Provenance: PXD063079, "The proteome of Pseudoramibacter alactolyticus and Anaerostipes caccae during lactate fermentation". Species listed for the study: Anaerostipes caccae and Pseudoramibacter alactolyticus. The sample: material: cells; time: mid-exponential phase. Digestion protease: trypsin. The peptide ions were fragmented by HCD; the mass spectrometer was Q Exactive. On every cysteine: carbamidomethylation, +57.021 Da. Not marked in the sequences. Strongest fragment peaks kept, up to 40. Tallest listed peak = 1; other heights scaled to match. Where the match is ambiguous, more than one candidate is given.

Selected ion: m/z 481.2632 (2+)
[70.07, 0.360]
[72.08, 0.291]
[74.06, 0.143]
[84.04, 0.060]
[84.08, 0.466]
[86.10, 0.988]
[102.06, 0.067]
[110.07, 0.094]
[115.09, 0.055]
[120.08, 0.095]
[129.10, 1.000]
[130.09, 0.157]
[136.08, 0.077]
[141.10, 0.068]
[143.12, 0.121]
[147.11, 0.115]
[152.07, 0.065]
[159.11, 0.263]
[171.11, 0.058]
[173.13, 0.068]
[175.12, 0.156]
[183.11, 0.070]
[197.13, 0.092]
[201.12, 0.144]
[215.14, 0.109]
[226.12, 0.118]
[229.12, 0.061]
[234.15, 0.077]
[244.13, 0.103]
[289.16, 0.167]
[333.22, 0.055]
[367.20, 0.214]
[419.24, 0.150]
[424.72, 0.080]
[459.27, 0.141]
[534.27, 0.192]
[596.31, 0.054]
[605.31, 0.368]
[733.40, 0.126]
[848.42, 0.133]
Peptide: LDKADMLR
Estimated confidence: almost certain
Modifications: none | Chemical formula: C40H72N12O13S | Monoisotopic mass: 960.5063 Da | Precursor error: +5.8 ppm | Bonds covered: 6 of 7 | Stretches of unproven order: M6-L7
Annotation:
[70.07, 0.360] "?"
[72.08, 0.291] "?"
[74.06, 0.143] "?"
[84.04, 0.060] "?"
[84.08, 0.466] "Imm-K-NH3"
[86.10, 0.988] "Imm-L/I"
[102.06, 0.067] "?"
[110.07, 0.094] "?"
[115.09, 0.055] "?"
[120.08, 0.095] "?"
[129.10, 1.000] "?"
[130.09, 0.157] "?"
[136.08, 0.077] "?"
[141.10, 0.068] "?"
[143.12, 0.121] "?"
[147.11, 0.115] "?"
[152.07, 0.065] "?"
[159.11, 0.263] "?"
[171.11, 0.058] "?"
[173.13, 0.068] "?"
[175.12, 0.156] "y1"
[183.11, 0.070] "?"
[197.13, 0.092] "?"
[201.12, 0.144] "a2"
[215.14, 0.109] "?"
[226.12, 0.118] "?"
[229.12, 0.061] "b2"
[234.15, 0.077] "?"
[244.13, 0.103] "?"
[289.16, 0.167] "?"
[333.22, 0.055] "?"
[367.20, 0.214] "y6²⁺"
[419.24, 0.150] "y3"
[424.72, 0.080] "y7²⁺"
[459.27, 0.141] "?"
[534.27, 0.192] "y4"
[596.31, 0.054] "?"
[605.31, 0.368] "y5"
[733.40, 0.126] "y6"
[848.42, 0.133] "y7"